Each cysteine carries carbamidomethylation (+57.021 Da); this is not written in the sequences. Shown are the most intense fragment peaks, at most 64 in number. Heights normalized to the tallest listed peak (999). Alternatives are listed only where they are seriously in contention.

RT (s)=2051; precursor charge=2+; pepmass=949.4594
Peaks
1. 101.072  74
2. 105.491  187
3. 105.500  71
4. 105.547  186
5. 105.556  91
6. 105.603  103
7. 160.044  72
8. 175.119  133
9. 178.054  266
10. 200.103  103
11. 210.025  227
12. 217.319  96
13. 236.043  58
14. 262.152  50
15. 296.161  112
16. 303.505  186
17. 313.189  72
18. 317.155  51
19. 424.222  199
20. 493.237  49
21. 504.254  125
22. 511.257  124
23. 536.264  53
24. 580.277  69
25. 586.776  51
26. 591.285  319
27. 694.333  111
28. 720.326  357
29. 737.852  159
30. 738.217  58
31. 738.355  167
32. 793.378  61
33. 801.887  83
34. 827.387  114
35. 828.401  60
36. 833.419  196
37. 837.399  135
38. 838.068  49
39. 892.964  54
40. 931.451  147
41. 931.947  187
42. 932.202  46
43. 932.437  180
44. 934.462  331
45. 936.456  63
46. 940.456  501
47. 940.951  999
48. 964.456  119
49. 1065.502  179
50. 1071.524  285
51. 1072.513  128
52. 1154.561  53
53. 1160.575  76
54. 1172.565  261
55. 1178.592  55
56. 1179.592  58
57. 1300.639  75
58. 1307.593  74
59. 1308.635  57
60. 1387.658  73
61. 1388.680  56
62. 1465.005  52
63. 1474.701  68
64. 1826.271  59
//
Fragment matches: y(1) +R (175.119), y(2) +S (262.152), y(5) +GNA (504.254), y(6) +S (591.285), y(7) +E (720.326), y(8) +I (833.419), y(9) +T (934.462), y(10) +H (1071.524), y(10)(2+) (536.264), y(11) +T (1172.565), y(12) +Q (1300.639), y(13) +S (1387.658), y(13)(2+) (694.333), y(14) +S (1474.701), y(14)(2+) (737.852), y(15)(2+) +Q (801.887), y(16)(2+) +A (837.399), b(3) +[Gln->pyro-Glu]-QLA (296.161), b(4) +Q (424.222), b(5) +S (511.257), b(8) +SQT (827.387), b(9) +H (964.456), b(10) +T (1065.502), b(11) +I (1178.592), y(11)-H2O (1154.561), y(15)-NH3(2+) (793.378), y(16)-H2O(2+) (828.401), b(5)-H2O (493.237), b(6)-H2O (580.277), b(11)-H2O (1160.575), a(9) (936.456), precursor-H2O(2+) (940.456), precursor-NH3(2+) (940.951), AQ internal (200.103), LAQ internal (313.189), imm(Q) (101.072), y(14)(2+) iso1 (738.355), b(11) iso1 (1179.592)
Hits:
1. [Gln->pyro-Glu]-QLAQSSQTHTIESGNASR (confident, 99%)
Mods: cyclisation to pyroglutamate on the N-terminus
Error: +6.1 ppm
Residues whose order the peaks leave open: Q1-L2, G14-A16

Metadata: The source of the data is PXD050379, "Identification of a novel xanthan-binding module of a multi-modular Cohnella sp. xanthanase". Sample from Cohnella sp. Sample conditions: strain: 56 VKM B-36720; genome: JAZDQE000000000; material: culture supernatant (secretome); extract: in-gel tryptic digest. The proteins were cleaved with trypsin. The instrument was Q Exactive HF, and the fragmentation method was HCD.